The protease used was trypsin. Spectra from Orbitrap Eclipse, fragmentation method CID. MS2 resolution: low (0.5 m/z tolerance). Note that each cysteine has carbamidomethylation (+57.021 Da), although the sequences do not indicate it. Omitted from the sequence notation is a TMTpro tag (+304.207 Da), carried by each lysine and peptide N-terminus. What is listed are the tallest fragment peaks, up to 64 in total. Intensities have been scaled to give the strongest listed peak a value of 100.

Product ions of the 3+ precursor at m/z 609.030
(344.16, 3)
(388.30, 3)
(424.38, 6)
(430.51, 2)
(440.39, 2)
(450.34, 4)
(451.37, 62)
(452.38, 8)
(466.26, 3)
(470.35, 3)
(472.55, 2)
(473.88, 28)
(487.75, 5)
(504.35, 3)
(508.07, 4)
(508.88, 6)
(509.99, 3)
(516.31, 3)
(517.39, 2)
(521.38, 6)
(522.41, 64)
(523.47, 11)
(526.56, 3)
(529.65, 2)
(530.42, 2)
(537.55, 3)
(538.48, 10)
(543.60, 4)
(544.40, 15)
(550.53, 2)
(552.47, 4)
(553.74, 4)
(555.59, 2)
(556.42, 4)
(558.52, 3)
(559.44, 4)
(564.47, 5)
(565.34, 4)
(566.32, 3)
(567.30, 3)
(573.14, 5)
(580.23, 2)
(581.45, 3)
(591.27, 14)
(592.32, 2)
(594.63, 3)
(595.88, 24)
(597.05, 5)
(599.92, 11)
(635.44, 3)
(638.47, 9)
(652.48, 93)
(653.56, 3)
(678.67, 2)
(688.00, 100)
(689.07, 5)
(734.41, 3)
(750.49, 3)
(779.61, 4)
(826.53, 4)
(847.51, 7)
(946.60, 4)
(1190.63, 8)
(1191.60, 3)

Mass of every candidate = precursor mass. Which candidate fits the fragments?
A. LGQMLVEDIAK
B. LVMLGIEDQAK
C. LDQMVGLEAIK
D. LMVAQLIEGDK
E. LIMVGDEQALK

A. The number of matched b and y ions is 9 for A, 4 for B, 5 for C, 5 for D and 5 for E.

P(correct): 99%
Interpreted peaks:
- 440.39: y_5++
- 451.37: y_1
- 452.38: y_1 iso1
- 473.88: b_6++
- 522.41: y_2
- 523.47: y_2 iso1
- 538.48: b_7++
- 595.88: b_8++
- 635.44: y_3
- 652.48: b_9++
- 688.00: b_10++
- 734.41: b_4
- 750.49: y_4
- 847.51: b_5
- 946.60: b_6
- 1190.63: b_8
- 1191.60: b_8 iso1